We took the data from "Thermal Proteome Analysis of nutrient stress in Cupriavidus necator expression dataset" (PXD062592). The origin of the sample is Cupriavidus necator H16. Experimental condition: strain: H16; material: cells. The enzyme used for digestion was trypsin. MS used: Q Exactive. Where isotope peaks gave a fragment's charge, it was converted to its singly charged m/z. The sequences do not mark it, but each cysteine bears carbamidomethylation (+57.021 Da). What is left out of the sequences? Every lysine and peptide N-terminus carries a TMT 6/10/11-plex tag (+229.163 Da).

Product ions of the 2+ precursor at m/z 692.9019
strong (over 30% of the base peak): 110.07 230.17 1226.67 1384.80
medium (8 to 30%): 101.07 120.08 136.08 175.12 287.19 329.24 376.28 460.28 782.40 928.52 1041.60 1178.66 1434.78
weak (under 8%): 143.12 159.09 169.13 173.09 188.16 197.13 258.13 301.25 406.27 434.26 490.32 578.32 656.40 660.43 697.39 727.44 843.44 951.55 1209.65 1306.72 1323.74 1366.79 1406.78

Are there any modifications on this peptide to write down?
No reportable modification.

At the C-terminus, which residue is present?
Lysine, i.e. K.

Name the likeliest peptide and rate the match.
GFGSFGLNK - 99%

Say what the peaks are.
{"parent": 1384.80, "tag ion": 230.17, "y1": 376.28, "immonium F": 120.08, "b1": 287.19, "b6": 782.40, "y2": 490.32, "y4": 660.43, "b2": 434.26, "a2": 406.27, "y7": 951.55, "b4": 578.32}